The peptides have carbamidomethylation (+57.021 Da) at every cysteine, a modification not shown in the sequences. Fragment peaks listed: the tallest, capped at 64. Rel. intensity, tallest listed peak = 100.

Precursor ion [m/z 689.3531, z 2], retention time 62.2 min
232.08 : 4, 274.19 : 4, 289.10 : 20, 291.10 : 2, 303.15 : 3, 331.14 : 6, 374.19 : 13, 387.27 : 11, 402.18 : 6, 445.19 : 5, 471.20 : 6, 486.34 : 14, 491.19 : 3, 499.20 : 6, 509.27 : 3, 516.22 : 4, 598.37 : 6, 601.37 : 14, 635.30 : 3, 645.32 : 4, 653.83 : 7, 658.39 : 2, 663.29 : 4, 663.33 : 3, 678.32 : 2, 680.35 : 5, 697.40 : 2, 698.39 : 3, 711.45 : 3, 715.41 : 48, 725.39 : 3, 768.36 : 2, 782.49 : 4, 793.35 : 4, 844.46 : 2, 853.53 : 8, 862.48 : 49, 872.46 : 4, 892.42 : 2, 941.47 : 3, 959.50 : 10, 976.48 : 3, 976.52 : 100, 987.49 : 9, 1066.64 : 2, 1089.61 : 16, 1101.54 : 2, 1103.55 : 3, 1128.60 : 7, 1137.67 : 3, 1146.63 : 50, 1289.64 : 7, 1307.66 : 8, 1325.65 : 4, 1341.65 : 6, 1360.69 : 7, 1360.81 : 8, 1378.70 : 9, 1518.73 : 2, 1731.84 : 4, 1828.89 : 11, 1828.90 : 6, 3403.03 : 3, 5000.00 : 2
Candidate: ACGINFNDVLVR, probability 0.99
Monoisotopic mass: 1376.6871 Da
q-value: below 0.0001
Order not fixed by the main ion series: V11-R12
Peak annotations: y8 976.52, y10 1146.63, y7 862.48, y6 715.41, b3 289.10, y9 1089.61, y4 486.34, y5 601.37, a4 374.19, y3 387.27, y8-NH3 959.50, y11-NH3 1289.64, y11 2+ 653.83, CGI internal 331.14, b4 402.18, b5-NH3 499.20, prec-H2O 2+ 680.35, CGIN internal 445.19, b2 232.08, y11-NH3 2+ 645.32, b5 516.22, y2 274.19, b6 663.29, a6 635.30, y6-NH3 698.39, y6-H2O 697.40

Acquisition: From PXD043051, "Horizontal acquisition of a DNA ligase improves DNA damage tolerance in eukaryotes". Origin (species): Adineta vaga. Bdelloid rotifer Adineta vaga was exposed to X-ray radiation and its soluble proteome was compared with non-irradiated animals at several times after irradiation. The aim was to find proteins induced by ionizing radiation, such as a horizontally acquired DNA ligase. The sample: material: whole animal soluble protein extract. Proteins were proteolysed with trypsin. What were the spectra measured on? timsTOF Pro.